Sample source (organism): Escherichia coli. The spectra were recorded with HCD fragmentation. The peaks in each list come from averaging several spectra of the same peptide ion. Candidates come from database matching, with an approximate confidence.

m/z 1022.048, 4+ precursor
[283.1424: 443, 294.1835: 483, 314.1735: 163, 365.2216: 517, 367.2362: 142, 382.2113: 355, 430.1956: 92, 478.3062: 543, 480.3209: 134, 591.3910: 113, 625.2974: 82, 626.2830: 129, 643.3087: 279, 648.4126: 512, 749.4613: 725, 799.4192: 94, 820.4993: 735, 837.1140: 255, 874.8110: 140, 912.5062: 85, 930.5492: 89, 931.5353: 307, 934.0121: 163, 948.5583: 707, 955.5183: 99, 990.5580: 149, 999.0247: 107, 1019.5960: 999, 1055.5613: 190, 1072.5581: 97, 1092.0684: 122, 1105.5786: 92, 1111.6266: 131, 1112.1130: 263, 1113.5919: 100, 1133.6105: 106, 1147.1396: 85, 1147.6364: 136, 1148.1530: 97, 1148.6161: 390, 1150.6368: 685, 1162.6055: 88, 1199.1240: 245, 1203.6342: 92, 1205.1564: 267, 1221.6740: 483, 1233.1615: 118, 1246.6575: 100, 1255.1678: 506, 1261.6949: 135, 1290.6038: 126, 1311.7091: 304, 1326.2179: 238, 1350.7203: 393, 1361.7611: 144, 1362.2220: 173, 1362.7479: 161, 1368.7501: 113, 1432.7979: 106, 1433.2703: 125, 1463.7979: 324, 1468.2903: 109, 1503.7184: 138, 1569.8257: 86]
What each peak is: {"294.1835": "y2", "365.2216": "y3", "478.3062": "y4", "591.3910": "y5", "648.4126": "y6", "749.4613": "y7", "820.4993": "y8", "948.5583": "y9", "1019.5960": "y10", "1150.6368": "y11", "1221.6740": "y12", "1350.7203": "y13", "1463.7979": "y14", "643.3087": "b6", "1503.7184": "b13", "799.4192": "b22+++", "1255.1678": "b23++", "837.1140": "b23+++", "1311.7091": "b24++", "874.8110": "b24+++", "912.5062": "b25+++", "955.5183": "b26+++", "1468.2903": "b27++", "930.5492": "y9-H2O", "931.5353": "y9-NH3", "1133.6105": "y11-NH3", "283.1424": "b3-H2O", "382.2113": "b4-H2O", "625.2974": "b6-H2O", "626.2830": "b6-NH3", "1246.6575": "b23-NH3++", "314.1735": "internal-LEA", "367.2362": "internal-PGVL", "430.1956": "internal-SVNE", "480.3209": "internal-PGVLI"}
Top hit: NVSVNEPFFQGHFPGKPIFPGVLILEAMAQATGILAFK 90%
Intensity explained: 72%
Cleavages seen: 17 of 37
Order not fixed by the main ion series: N1-E6, P7-F13, P14-V22, F37-K38